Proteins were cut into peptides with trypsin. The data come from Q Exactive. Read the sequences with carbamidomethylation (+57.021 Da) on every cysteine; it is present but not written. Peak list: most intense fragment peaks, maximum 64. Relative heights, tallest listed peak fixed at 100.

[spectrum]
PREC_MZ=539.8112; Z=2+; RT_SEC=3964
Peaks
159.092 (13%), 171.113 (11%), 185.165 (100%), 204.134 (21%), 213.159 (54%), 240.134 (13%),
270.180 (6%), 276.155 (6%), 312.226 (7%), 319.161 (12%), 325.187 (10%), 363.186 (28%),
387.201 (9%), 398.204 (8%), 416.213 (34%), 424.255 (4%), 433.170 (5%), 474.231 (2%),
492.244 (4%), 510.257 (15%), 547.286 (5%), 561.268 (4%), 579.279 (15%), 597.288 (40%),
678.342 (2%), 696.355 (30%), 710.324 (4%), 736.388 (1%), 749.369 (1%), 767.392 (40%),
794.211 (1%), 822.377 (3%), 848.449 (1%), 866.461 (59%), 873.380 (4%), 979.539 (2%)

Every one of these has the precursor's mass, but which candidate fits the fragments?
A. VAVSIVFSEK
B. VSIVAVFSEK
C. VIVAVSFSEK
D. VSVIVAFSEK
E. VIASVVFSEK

C: VIVAVSFSEK. How many b and y ions does each candidate match? 6 for A, 4 for B, 10 for C, 4 for D and 6 for E.

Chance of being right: 0.99
Fragment ions: 276.155 -> y2; 363.186 -> y3; 510.257 -> y4; 597.288 -> y5; 696.355 -> y6; 767.392 -> y7; 866.461 -> y8; 979.539 -> y9; 213.159 -> b2; 312.226 -> b3; 492.244 -> y4-H2O; 579.279 -> y5-H2O; 678.342 -> y6-H2O; 848.449 -> y8-H2O; 185.165 -> a2; 171.113 -> int(VA); 270.180 -> int(VAV)